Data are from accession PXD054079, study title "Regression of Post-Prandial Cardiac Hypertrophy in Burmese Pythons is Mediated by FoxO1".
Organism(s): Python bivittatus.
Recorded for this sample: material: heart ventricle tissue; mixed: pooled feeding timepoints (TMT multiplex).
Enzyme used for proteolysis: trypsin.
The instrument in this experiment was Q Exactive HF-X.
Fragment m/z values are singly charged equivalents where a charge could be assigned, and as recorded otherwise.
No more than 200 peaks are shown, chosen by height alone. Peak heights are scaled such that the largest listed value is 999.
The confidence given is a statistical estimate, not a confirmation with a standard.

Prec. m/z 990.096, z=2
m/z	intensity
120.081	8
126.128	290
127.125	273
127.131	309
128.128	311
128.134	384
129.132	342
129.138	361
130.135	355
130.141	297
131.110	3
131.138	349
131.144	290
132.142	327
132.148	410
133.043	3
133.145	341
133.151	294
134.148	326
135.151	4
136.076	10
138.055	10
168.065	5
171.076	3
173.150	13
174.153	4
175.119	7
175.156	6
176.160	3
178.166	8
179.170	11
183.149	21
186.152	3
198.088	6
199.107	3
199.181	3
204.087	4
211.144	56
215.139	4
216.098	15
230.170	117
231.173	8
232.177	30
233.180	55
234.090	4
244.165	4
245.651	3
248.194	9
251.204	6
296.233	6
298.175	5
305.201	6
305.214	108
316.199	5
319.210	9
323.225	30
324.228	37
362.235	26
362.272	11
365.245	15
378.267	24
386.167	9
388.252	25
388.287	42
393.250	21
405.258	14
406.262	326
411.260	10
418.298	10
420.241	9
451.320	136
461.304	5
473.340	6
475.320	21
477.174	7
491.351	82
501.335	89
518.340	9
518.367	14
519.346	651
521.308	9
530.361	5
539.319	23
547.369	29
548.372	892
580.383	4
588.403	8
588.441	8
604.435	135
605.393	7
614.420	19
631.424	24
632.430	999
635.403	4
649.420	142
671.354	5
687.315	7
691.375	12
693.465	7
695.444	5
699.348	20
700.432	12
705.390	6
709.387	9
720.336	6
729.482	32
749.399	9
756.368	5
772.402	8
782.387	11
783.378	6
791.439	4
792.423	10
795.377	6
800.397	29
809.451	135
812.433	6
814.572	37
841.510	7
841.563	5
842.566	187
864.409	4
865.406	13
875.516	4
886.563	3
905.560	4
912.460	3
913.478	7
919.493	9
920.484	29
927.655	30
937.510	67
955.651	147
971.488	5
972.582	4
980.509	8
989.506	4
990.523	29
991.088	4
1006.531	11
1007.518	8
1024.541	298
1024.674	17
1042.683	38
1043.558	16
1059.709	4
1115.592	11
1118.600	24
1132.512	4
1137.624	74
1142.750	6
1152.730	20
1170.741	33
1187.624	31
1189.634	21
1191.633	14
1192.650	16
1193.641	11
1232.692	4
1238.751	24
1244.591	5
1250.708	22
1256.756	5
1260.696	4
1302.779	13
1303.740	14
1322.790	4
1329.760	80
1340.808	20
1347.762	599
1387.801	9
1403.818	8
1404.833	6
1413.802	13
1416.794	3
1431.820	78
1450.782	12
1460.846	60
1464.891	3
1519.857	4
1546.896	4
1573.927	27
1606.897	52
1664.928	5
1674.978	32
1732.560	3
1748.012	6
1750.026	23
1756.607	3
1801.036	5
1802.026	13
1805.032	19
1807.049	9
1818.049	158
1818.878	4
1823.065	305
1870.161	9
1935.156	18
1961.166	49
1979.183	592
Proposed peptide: (tmtpro)-TIIPLISQC(cam)TPK(tmtpro), probability 99%
Mods: a TMTpro tag on the N-terminus, carbamidomethylation on C9 and a TMTpro tag on K12
Theoretical neutral mass: 1978.1782 Da
Explained intensity: 86%
Bond coverage: 11 of 11
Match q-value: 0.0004
Stretches of unproven order: none
Marked peaks: y1 +K(tmtpro) = 451.32, y2 +P = 548.37, y3 +T = 649.42, y4 +C(cam) = 809.45, y5 +Q = 937.51, y6 +S = 1024.54, y7 +I = 1137.62, y8 +L = 1250.71, y9 +P = 1347.76, y10 +I = 1460.85, y11 +I = 1573.93, b1 +(tmtpro)-T = 406.26, b2 +I = 519.35, b3 +I = 632.43, b4 +P = 729.48, b5 +L = 842.57, b6 +I = 955.65, b7 +S = 1042.68, b8 +Q = 1170.74, b10 +C(cam)T = 1431.82, y2-H2O = 530.36, y4-H2O = 791.44, y4-NH3 = 792.42, y5-H2O = 919.49, y5-NH3 = 920.48, y6-H2O = 1006.53, y6-NH3 = 1007.52, y8-H2O = 1232.69, y9-H2O = 1329.76, b2-H2O = 501.34, b3-H2O = 614.42, b7-H2O = 1024.67, b8-H2O = 1152.73, b10-H2O = 1413.80, a1 = 378.27, a2 = 491.35, a3 = 604.44, a5 = 814.57, a6 = 927.66, a8 = 1142.75, a10 = 1403.82, precursor = 1979.18, internal-IP-CO = 183.15, internal-SQ-H2O = 198.09, internal-TP = 199.11, internal-IP = 211.14, internal-SQ = 216.10, internal-IIP = 324.23, internal-PLIS = 411.26, internal-SQC(cam)T = 477.17, internal-PLISQ = 539.32, internal-PLISQC(cam) = 699.35, imm(C(cam)) = 133.04, intact tag = 305.21, reporter ion = 126.13, reporter ion = 127.13, reporter ion = 127.13, reporter ion = 128.13, reporter ion = 128.13, reporter ion = 129.13, reporter ion = 129.14, reporter ion = 130.14, reporter ion = 130.14, reporter ion = 131.14, reporter ion = 131.14, reporter ion = 132.14, reporter ion = 132.15, reporter ion = 133.15, reporter ion = 133.15, reporter ion = 134.15, reporter ion = 135.15, a10 isotope = 1404.83